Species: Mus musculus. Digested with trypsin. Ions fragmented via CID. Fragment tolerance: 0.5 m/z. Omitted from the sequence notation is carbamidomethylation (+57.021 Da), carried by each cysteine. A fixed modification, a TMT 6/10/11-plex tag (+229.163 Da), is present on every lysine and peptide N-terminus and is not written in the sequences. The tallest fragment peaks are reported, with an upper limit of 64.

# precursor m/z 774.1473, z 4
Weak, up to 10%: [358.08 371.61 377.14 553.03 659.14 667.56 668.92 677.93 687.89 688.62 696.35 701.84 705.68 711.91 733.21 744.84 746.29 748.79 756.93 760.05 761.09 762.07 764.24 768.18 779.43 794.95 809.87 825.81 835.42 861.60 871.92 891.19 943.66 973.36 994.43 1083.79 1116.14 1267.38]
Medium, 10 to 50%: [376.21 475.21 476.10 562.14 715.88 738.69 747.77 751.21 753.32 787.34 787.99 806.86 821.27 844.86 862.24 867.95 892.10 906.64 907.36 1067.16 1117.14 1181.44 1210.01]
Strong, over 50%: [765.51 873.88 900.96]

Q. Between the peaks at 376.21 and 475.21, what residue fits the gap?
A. A gap of 99.00 fits valine (V), residue mass 99.07.

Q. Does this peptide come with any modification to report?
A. Negative.

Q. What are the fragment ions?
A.
y1 +K: 376.21
y2 +V: 475.21
y3 +S: 562.14
y5 +GN: 733.21
y6 +E: 862.24
y12++: 787.99
b4++: 371.61
b7++ +FTD: 553.03
b12++: 809.87
b13++ +Y: 891.19
b16++ +HLT: 1067.16
b18++ +VE: 1181.44
b19++ +G: 1210.01
b19+++: 806.86
b20+++ +N: 844.86
b21+++ +S: 873.88
b11-H2O++: 751.21
y11++ or b17-H2O+++: 738.69
y1 isotope: 377.14
y2 isotope: 476.10

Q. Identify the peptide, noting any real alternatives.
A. EHFVFTDNDGQVYHLTVEGNSVK
Chance of being right: 99%
Next best: none

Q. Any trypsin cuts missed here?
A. It has none.

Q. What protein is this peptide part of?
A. WD repeat-containing protein 11 (Wdr11, Q8K1X1), residues 676 to 698.

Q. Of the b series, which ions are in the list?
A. b4, b7, b12, b13, b16, b18, b19, b20 and b21.

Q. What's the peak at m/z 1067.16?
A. Identity of m/z 1067.16: b16++ - the first 16 residues (EHFVFTDNDGQVYHLT), charge 2+.